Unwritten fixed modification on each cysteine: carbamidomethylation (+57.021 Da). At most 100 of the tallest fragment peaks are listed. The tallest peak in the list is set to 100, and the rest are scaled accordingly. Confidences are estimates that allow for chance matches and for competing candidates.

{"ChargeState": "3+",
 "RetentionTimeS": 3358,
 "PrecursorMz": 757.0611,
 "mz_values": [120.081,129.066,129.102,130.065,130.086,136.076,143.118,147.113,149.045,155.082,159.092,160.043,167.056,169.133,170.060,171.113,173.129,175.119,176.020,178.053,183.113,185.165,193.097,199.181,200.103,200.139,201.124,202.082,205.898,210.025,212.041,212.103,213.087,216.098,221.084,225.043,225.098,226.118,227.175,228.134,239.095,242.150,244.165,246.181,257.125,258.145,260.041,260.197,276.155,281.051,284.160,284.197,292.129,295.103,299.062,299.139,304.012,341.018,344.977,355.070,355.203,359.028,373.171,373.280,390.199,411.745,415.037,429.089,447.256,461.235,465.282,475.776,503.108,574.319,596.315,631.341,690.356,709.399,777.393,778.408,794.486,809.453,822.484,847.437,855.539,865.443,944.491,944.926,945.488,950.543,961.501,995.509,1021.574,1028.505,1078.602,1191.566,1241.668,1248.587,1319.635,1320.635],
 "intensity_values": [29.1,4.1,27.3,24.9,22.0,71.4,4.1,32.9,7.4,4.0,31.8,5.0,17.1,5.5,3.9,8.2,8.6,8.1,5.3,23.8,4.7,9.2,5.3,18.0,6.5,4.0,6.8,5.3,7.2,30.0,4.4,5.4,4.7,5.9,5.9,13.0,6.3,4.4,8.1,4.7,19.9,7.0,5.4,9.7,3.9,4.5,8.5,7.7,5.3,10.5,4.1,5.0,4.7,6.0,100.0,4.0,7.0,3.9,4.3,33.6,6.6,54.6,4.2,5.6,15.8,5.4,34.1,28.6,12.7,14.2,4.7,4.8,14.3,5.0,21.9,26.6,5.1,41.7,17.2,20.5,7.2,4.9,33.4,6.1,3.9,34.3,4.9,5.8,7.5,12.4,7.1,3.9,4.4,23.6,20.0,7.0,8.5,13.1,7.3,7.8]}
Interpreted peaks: 147.113 y1, 276.155 y2, 390.199 y3, 461.235 y4, 574.319 y5, 631.341 y6, 778.408 y7, 865.443 y8, 1028.505 y9, 1191.566 y10, 1248.587 y11, 1319.635 y12, 596.315 b5, 709.399 b6, 355.203 b6(2+), 822.484 b7, 411.745 b7(2+), 950.543 b8, 475.776 b8(2+), 1021.574 b9, 1078.602 b10, 1241.668 b11, 129.102 y1-18, 130.086 y1-17, 258.145 y2-18, 373.171 y3-17, 847.437 y8-18, 794.486 a7, 242.150 internal-GLA, 257.125 internal-QAG, 292.129 internal-AGY, 120.081 immonium F, 136.076 immonium Y, 1320.635 y12 M+1
Matches:
#1 LRNPDLIQAGYYSFGLANEK (99%)
Modified residues: none; Elemental formula: C103H157N27O31; Mass error: +3.3 ppm; Explained intensity: 42%; Cleavages seen: 15 of 19; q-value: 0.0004; From protein: NACHT, LRR and PYD domains-containing protein 2 (NLRP2, Q9NX02); Protein positions: 545-564; Taxon: Homo sapiens; Neutral mass: 2268.161 Da; Residues whose order the peaks leave open: L1-D5

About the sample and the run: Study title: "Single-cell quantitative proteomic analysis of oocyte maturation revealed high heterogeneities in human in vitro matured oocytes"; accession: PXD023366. In terms of species, the sample is from Homo sapiens. The sample: material: oocyte (single cell); time: metaphase II; treatment: in vivo maturation. Proteins were cut into peptides with trypsin. Setup: Q Exactive HF, HCD.